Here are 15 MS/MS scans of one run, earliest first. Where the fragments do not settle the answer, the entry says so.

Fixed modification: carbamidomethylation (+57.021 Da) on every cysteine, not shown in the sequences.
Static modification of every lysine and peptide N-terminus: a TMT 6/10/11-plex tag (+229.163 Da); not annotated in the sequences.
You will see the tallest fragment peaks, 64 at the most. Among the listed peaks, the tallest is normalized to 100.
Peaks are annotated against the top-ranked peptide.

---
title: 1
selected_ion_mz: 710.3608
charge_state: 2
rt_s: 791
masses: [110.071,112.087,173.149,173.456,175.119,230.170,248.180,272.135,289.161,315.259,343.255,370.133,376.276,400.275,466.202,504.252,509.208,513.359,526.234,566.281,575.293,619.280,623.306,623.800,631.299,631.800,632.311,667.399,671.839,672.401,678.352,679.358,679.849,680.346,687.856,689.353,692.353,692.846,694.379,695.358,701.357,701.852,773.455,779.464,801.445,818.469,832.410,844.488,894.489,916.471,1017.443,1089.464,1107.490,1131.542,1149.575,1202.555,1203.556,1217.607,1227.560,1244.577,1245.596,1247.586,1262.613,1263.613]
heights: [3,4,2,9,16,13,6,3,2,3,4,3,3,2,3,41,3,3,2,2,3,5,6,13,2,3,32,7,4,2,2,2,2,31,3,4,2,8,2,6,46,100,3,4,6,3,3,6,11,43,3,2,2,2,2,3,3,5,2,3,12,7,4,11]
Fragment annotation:
* 175.12 = y1
* 289.16 = y2
* 504.25 = y4
* 619.28 = y5
* 343.26 = b1
* 400.28 = b2
* 513.36 = b3
* 801.45 = b5
* 916.47 = b6
* 566.28 = b8(2+)
* 1245.60 = b9
* 623.31 = b9(2+)
* 272.14 = y2-NH3
* 315.26 = a1
* 1217.61 = a9
* 701.36 = p-H2O(2+)
* 701.85 = p-NH3(2+)
* 110.07 = Imm-H
* 112.09 = Imm-R-NH3
* 230.17 = cleaved tag
Best match: LGIHEDSQNR with a sodium ion in place of a proton (+21.982 Da); the site is not settled
Confidence: fairly confident
Alternatives: -

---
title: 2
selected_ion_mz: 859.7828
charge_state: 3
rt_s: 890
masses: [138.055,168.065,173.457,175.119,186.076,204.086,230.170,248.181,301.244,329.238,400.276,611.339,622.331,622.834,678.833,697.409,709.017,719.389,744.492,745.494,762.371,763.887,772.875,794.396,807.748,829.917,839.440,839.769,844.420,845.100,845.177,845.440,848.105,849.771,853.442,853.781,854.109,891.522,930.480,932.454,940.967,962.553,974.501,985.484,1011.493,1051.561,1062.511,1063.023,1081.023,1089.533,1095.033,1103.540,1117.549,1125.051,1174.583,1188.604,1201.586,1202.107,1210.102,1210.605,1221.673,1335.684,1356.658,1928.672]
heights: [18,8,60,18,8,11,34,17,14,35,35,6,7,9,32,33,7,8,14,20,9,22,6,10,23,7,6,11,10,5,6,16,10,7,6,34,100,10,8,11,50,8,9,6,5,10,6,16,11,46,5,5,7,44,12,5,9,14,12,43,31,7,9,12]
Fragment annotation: none made
Best match: no confident match

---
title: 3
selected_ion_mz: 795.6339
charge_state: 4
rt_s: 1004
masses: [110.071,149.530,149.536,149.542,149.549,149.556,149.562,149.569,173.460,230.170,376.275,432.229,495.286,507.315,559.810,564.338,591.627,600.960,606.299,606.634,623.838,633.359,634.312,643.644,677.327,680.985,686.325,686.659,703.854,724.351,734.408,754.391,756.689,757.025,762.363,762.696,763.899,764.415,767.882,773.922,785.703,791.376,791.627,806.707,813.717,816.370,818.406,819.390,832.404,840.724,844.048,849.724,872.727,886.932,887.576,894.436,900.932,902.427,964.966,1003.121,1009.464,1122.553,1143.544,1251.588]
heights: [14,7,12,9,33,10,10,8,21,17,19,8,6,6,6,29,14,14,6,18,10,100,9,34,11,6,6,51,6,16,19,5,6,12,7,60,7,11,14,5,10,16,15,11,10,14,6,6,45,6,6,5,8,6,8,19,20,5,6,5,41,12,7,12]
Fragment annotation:
* 376.28 = y1
* 507.32 = y2
* 564.34 = y3
* 633.36 = y4
* 734.41 = y5
* 894.44 = y6
* 1009.46 = y7
* 1122.55 = y8
* 1251.59 = y9
* 432.23 = b2
* 495.29 = b5(2+)
* 559.81 = b6(2+)
* 623.84 = b7(2+)
* 703.85 = b8(2+)
* 767.88 = b9(2+)
* 832.40 = b10(2+)
* 900.93 = b11(2+)
* 600.96 = b11(3+)
* 964.97 = b12(2+)
* 643.64 = b12(3+)
* 686.66 = b13(3+)
* 724.35 = b14(3+)
* 1143.54 = b15(2+)
* 762.70 = b15(3+)
* 849.72 = b17(3+)
* 872.73 = b18(3+)
* 791.38 = p-NH3(4+)
* 110.07 = Imm-H
* 230.17 = cleaved tag
* 791.63 = p-NH3(4+) M+1
Best match: SDKAEEQCQEHQELDCTS(-h2o)GMK
Confidence: fairly confident
Alternatives: -
Explained intensity: 66% | Order taken from the database: S1-D2, K3-E5

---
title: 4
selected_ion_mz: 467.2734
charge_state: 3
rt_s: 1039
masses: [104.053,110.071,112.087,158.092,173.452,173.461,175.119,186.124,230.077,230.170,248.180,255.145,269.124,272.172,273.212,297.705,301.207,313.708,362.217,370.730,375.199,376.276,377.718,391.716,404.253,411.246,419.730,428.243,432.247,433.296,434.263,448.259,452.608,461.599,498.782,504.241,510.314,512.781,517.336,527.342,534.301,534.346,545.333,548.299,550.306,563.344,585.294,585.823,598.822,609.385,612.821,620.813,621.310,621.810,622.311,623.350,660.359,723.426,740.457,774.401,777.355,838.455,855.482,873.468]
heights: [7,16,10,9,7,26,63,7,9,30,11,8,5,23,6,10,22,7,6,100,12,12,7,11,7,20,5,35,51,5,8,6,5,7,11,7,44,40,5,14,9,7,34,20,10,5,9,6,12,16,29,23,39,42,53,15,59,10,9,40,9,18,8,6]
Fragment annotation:
* 175.12 = y1
* 272.17 = y2
* 527.34 = y4
* 313.71 = y5(2+)
* 740.46 = y6
* 370.73 = y6(2+)
* 855.48 = y7
* 428.24 = y7(2+)
* 550.31 = y9(2+)
* 301.21 = b1
* 432.25 = b2
* 545.33 = b3
* 660.36 = b4
* 774.40 = b5
* 873.47 = b6
* 158.09 = y1-NH3
* 255.15 = y2-NH3
* 411.25 = y3-NH3
* 510.31 = y4-NH3
* 609.39 = y5-NH3
* 723.43 = y6-NH3
* 362.22 = y6-NH3(2+)
* 838.46 = y7-NH3
* 419.73 = y7-NH3(2+)
* 273.21 = a1
* 404.25 = a2
* 517.34 = a3
* 461.60 = p-NH3(3+)
* 230.08 = internal-N(deam)N
* 104.05 = Imm-M
* 112.09 = Imm-R-NH3
* 230.17 = cleaved tag
Best match: AMLN(deam)NVVRPR
Confidence: confident
Alternatives: -
Explained intensity: 59% | Order taken from the database: V7-R8

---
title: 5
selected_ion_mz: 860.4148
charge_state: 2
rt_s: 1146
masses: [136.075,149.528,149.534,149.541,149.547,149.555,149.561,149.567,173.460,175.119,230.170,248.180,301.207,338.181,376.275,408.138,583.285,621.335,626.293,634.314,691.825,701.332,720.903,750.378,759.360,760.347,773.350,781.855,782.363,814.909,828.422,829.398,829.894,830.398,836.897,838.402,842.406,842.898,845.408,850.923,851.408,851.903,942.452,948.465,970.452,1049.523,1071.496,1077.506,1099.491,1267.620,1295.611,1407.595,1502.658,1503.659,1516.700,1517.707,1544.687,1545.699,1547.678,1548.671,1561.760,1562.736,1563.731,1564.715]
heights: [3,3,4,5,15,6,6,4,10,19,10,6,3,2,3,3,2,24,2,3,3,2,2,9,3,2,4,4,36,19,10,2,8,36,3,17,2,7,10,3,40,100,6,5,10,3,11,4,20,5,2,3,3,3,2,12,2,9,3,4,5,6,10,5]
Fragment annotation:
* 175.12 = y1
* 338.18 = y2
* 621.34 = y5
* 750.38 = y6
* 301.21 = b1
* 970.45 = b7
* 1099.49 = b8
* 1295.61 = b10
* 1545.70 = b12
* 942.45 = a7
* 1071.50 = a8
* 1267.62 = a10
* 1517.71 = a12
* 851.41 = p-H2O(2+)
* 851.90 = p-NH3(2+)
* 136.08 = Imm-Y
* 230.17 = cleaved tag
Best match: ATSCGLEEPVSYR with a sodium ion in place of a proton (+21.982 Da) (unlocalised)
Confidence: fairly confident
Alternatives: -

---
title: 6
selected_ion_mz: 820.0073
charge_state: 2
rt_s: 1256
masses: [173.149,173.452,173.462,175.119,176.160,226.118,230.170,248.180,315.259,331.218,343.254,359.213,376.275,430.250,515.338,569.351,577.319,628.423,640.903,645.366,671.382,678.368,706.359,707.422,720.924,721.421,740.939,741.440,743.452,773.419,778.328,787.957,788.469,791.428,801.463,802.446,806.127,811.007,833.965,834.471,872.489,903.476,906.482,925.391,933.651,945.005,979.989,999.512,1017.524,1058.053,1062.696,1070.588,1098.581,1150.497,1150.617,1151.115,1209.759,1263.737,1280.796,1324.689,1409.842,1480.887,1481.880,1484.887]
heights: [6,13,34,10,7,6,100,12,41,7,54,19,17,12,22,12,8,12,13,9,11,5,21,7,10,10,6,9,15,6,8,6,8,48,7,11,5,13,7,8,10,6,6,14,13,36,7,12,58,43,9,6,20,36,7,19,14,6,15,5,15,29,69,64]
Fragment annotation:
* 376.28 = y1
* 933.65 = y4
* 1062.70 = y5
* 1209.76 = y6
* 1280.80 = y7
* 640.90 = y7(2+)
* 359.21 = b1
* 430.25 = b2
* 577.32 = b3
* 706.36 = b4
* 906.48 = b6
* 1263.74 = b7
* 331.22 = a1
* 678.37 = a4
* 811.01 = p-H2O(2+)
* 230.17 = cleaved tag
Best match: EAFEISKK
Confidence: fairly confident
Alternatives: -
Explained intensity: 24% | Peptide ends: one end was not made by the enzyme | Order taken from the database: I5-S6

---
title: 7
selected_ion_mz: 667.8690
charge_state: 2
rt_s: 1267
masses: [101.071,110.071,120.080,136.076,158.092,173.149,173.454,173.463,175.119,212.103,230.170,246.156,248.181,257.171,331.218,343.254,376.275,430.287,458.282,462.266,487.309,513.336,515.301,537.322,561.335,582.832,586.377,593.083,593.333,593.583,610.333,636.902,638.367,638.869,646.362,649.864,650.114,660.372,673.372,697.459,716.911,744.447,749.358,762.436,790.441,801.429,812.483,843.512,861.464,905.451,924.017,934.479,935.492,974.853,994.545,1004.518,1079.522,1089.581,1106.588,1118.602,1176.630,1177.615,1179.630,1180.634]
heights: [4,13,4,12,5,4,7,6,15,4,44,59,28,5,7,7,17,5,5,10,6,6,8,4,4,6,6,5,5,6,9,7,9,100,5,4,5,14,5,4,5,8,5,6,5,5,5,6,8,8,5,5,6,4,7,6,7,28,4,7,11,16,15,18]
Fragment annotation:
* 175.12 = y1
* 246.16 = y2
* 749.36 = y7
* 905.45 = y9
* 1004.52 = y10
* 331.22 = b1
* 430.29 = b2
* 487.31 = b3
* 586.38 = b4
* 744.45 = b6
* 843.51 = b7
* 1089.58 = b9
* 158.09 = y1-NH3
* 230.17 = cleaved tag
Best match: TVGVGTVMDAR
Confidence: confident
Alternatives: -
Explained intensity: 31% | Peptide ends: one end was not made by the enzyme | Order taken from the database: G5-T6, M8-D9

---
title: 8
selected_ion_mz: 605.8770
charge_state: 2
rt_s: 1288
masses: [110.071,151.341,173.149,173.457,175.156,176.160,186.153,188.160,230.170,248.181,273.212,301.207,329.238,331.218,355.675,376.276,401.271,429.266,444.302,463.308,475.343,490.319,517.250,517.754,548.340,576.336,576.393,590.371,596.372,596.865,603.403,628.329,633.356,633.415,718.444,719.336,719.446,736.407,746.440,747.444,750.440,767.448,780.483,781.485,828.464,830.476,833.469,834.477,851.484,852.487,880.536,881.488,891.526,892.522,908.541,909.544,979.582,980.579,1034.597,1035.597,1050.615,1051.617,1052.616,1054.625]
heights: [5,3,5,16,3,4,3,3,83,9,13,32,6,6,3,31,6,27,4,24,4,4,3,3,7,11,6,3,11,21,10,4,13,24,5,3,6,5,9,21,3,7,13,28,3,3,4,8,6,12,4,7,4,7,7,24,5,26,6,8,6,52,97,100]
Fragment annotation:
* 376.28 = y1
* 463.31 = y2
* 576.39 = y3
* 633.42 = y4
* 780.48 = y5
* 908.54 = y6
* 301.21 = b1
* 429.27 = b2
* 576.34 = b3
* 633.36 = b4
* 746.44 = b5
* 833.47 = b6
* 273.21 = a1
* 401.27 = a2
* 548.34 = a3
* 718.44 = a5
* 230.17 = cleaved tag
* 719.45 = a5 M+1
* 747.44 = b5 M+1
* 781.49 = y5 M+1
* 834.48 = b6 M+1
* 909.54 = y6 M+1
Best match: AQFGISK as its M+2 isotope
Confidence: confident
Alternatives: -
Explained intensity: 45% | Order taken from the database: none

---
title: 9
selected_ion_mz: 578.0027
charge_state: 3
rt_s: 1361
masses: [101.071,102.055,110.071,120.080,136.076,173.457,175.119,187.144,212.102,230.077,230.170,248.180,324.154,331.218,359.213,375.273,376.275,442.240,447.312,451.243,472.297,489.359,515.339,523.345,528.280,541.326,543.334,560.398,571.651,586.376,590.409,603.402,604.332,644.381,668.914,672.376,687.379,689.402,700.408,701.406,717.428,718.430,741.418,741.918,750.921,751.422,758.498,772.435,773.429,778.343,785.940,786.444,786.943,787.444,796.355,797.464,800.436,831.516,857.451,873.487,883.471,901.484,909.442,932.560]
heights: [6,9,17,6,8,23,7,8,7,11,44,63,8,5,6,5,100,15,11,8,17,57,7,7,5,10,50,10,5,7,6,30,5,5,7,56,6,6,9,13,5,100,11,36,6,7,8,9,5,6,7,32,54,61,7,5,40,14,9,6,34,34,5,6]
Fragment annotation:
* 376.28 = y1
* 489.36 = y2
* 603.40 = y3
* 718.43 = y4
* 831.52 = y5
* 932.56 = y6
* 359.21 = b1
* 472.30 = b2
* 543.33 = b3
* 672.38 = b4
* 800.44 = b5
* 901.48 = b6
* 586.38 = y3-NH3
* 701.41 = y4-NH3
* 883.47 = b6-H2O
* 331.22 = a1
* 515.34 = a3
* 644.38 = a4
* 772.44 = a5
* 873.49 = a6
* 230.08 = internal-N(deam)N
* 101.07 = Imm-Q
* 102.06 = Imm-E
* 230.17 = cleaved tag
Best match: ELAEQTLN(deam)NIK
Confidence: confident
Alternatives: -
Explained intensity: 56% | Order taken from the database: none

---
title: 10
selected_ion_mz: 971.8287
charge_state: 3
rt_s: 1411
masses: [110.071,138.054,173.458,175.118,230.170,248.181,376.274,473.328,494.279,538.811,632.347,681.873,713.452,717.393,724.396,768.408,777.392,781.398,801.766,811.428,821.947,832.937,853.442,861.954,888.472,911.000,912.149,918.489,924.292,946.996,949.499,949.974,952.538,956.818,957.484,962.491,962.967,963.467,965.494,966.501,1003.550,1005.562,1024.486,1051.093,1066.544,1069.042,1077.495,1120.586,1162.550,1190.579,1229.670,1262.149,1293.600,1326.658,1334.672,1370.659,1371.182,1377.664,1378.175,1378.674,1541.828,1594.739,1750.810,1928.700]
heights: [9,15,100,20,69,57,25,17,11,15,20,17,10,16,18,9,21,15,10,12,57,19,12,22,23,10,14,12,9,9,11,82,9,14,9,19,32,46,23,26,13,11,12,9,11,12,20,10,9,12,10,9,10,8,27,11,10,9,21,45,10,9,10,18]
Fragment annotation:
* 175.12 = y1
* 777.39 = y6
* 1077.50 = y9
* 1190.58 = y10
* 1378.67 = y12
* 1594.74 = y14
* 538.81 = b5(2+)
* 724.40 = b8(2+)
* 811.43 = b10(2+)
* 861.95 = b11(2+)
* 918.49 = b12(2+)
* 947.00 = b13(2+)
* 853.44 = b11-NH3(2+)
* 965.49 = p-H2O(3+)
* 230.17 = cleaved tag
Best match: MTQEKLEESSTIGQDQTLMER as its M+1 isotope
Confidence: confident
Alternatives: -
Explained intensity: 25% | Order taken from the database: M1-K5, L6-E7, Q14-D15, Q16-E20

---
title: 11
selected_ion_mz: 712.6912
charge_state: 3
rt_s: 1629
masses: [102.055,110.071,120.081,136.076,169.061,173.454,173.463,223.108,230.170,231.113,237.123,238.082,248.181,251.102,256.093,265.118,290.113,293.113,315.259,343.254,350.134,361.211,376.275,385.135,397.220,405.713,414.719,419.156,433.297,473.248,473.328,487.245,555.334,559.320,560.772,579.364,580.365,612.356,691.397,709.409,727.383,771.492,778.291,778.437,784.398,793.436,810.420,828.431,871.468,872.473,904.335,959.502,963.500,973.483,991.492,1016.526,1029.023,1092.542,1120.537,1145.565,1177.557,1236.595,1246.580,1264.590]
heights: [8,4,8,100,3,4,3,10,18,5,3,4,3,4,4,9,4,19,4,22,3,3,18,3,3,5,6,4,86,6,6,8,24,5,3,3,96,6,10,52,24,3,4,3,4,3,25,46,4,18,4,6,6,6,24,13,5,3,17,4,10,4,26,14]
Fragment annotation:
* 376.28 = y1
* 433.30 = y2
* 580.37 = y3
* 709.41 = y4
* 872.47 = y5
* 959.50 = y6
* 1016.53 = y7
* 1145.57 = y8
* 343.25 = b1
* 555.33 = b3
* 612.36 = b4
* 727.38 = b5
* 828.43 = b6
* 991.49 = b7
* 1120.54 = b8
* 1177.56 = b9
* 1264.59 = b10
* 691.40 = y4-H2O
* 810.42 = b6-H2O
* 973.48 = b7-H2O
* 1246.58 = b10-H2O
* 315.26 = a1
* 963.50 = a7
* 1092.54 = a8
* 1236.60 = a10
* 223.11 = internal-SY-CO
* 237.12 = internal-TY-CO
* 251.10 = internal-SY
* 265.12 = internal-TY
* 293.11 = internal-YE
* 350.13 = internal-YEG
* 385.14 = internal-PN(deam)GD
* 102.06 = Imm-E
* 120.08 = Imm-F
* 136.08 = Imm-Y
* 230.17 = cleaved tag
Best match: LPN(deam)GDTYEGSYEFGK
Confidence: confident
Alternatives: -
Explained intensity: 87% | Order taken from the database: P2-N3

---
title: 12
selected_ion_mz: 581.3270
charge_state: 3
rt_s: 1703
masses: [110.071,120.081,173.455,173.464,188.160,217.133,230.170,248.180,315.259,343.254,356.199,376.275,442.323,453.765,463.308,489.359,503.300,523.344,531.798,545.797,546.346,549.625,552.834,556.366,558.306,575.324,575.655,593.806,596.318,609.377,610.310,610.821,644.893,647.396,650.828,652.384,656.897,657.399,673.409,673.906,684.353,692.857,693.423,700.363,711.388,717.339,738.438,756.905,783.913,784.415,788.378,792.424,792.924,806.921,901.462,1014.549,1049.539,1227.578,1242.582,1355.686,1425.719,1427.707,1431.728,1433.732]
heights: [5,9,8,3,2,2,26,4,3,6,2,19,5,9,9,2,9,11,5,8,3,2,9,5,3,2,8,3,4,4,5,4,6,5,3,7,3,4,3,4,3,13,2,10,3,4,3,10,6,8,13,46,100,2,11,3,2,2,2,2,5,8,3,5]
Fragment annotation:
* 376.28 = y1
* 523.34 = y2
* 652.38 = y3
* 1049.54 = y6
* 593.81 = y7(2+)
* 650.83 = y8(2+)
* 700.36 = y9(2+)
* 343.25 = b1
* 442.32 = b2
* 556.37 = b3
* 693.42 = b4
* 545.80 = b7(2+)
* 315.26 = a1
* 575.32 = p-H2O(3+)
* 575.66 = p-NH3(3+)
* 110.07 = Imm-H
* 120.08 = Imm-F
* 230.17 = cleaved tag
Best match: LVNHFVEEFK with a sodium ion in place of a proton (+21.982 Da) (unlocalised)
Confidence: fairly confident
Alternatives: -

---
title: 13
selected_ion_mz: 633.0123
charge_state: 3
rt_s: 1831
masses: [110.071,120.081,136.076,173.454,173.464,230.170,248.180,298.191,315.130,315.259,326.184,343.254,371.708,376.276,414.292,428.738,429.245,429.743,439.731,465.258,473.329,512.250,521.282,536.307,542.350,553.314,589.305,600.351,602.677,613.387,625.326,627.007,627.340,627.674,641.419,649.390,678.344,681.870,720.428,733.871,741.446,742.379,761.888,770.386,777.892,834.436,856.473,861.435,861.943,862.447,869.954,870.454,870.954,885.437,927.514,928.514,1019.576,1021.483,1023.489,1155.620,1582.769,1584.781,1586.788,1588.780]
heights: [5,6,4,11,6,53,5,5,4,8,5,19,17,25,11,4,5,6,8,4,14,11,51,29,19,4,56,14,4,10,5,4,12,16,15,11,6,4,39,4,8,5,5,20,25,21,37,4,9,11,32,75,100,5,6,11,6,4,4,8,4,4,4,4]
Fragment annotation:
* 376.28 = y1
* 536.31 = y2
* 649.39 = y3
* 720.43 = y4
* 521.28 = y7(2+)
* 678.34 = y10(2+)
* 742.38 = y11(2+)
* 777.89 = y12(2+)
* 343.25 = b1
* 414.29 = b2
* 542.35 = b3
* 613.39 = b4
* 741.45 = b5
* 856.47 = b6
* 927.51 = b7
* 315.26 = a1
* 627.01 = p-H2O(3+)
* 627.34 = p-NH3(3+)
* 315.13 = internal-AQD
* 230.17 = cleaved tag
* 627.67 = p-NH3(3+) M+1
Best match: LAQAQDALDALCK plus a sodium ion in place of a proton (+21.982 Da), site not determined
Confidence: fairly confident
Alternatives: -

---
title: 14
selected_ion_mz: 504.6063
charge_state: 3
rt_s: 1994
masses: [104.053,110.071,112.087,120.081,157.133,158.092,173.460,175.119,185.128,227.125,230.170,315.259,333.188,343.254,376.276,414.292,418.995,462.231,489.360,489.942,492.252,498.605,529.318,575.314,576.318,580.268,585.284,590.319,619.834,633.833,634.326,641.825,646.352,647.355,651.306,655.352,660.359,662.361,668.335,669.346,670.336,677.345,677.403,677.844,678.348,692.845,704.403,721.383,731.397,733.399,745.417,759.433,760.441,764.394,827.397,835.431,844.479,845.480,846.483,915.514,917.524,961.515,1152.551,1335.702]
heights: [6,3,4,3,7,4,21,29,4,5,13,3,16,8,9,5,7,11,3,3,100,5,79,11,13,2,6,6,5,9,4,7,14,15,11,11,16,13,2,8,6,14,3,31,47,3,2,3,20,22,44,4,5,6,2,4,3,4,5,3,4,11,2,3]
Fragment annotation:
* 175.12 = y1
* 333.19 = y3
* 668.34 = y6
* 492.25 = y9(2+)
* 585.28 = y11(2+)
* 343.25 = b1
* 414.29 = b2
* 529.32 = b3
* 660.36 = b4
* 731.40 = b5
* 844.48 = b6
* 915.51 = b7
* 158.09 = y1-NH3
* 580.27 = y5-NH3
* 651.31 = y6-NH3
* 764.39 = y7-NH3
* 835.43 = y8-NH3
* 315.26 = a1
* 498.61 = p-H2O(3+)
* 157.13 = internal-AL-CO
* 185.13 = internal-AL
* 104.05 = Imm-M
* 112.09 = Imm-R-NH3
* 230.17 = cleaved tag
Best match: LADMALALESAR with a sodium ion in place of a proton (+21.982 Da); the site is not settled
Confidence: fairly confident
Alternatives: -

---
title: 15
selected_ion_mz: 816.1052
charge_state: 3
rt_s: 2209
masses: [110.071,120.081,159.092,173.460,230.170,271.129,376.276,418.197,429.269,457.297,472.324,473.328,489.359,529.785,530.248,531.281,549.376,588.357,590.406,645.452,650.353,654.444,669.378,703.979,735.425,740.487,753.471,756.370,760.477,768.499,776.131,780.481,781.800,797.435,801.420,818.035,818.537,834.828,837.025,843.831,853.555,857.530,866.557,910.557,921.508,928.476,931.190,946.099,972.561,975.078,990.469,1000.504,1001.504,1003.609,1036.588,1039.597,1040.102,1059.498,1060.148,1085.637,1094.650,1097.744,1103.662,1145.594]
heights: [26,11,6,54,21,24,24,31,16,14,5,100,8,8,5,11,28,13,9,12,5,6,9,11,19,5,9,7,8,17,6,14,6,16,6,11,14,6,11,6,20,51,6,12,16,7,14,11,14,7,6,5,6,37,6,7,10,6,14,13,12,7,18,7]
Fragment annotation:
* 376.28 = y1
* 489.36 = y2
* 590.41 = y3
* 753.47 = y4
* 866.56 = y5
* 756.37 = b5
* 990.47 = b7
* 1059.50 = b8-H2O
* 230.17 = cleaved tag
Best match: DNPAEYASLM(ox)EILYTLK as its M+1 isotope
Confidence: fairly confident
Alternatives: -
Explained intensity: 10% | Order taken from the database: D1-E5, Y6-A7, S8-I12

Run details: Origin (species): Homo sapiens. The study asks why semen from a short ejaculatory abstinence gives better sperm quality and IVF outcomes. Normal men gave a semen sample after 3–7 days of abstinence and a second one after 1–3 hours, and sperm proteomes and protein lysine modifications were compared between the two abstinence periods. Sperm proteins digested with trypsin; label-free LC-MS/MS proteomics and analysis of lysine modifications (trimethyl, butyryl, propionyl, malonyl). Recorded for this sample: material: sperm from semen; clinical group: normal. The sample was digested using trypsin. Spectra were recorded on Orbitrap Fusion using HCD fragmentation.